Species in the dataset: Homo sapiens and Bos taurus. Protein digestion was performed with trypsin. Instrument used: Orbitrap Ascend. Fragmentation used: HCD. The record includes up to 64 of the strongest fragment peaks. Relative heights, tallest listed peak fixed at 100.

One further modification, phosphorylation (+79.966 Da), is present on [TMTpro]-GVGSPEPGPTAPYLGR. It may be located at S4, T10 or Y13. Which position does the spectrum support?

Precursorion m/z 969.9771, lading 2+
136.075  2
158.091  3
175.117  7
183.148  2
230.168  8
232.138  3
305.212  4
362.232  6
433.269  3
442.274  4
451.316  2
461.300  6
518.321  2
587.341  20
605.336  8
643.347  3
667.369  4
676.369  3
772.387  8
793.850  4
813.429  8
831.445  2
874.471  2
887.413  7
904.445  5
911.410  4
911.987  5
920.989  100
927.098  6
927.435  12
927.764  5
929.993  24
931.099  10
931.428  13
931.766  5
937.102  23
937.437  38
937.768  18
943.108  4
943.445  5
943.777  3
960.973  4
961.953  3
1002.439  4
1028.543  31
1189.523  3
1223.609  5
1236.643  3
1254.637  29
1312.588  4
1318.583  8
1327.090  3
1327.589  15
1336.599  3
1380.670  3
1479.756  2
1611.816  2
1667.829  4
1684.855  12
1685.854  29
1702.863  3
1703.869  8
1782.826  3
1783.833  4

The modification resides on S4; written in full, [TMTpro]-GVGS[Phospho]PEPGPTAPYLGR. A modification at S4 accounts for b6 at 911.410, y10 at 1028.543 and y12 at 1254.637, whereas one at T10 does not. y5 at 605.336, y10 at 1028.543 and y12 at 1254.637 will fit S4 but will not fit Y13.

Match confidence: almost certain, 99%
Peak annotations:
920.989 → precursor-H3PO4++
1028.543 → y10
1254.637 → y12
587.341 → b4-H3PO4
605.336 → y5
813.429 → b6-H3PO4
175.117 → y1
362.232 → b1
461.300 → b2
911.410 → b6
305.212 → tag ion
960.973 → precursor-H2O++
1380.670 → y14-H3PO4
232.138 → y2
1236.643 → b11-H3PO4
676.369 → y6
158.091 → y1-NH3
518.321 → b3
874.471 → y8
136.075 → Y immonium
1479.756 → y15-H3PO4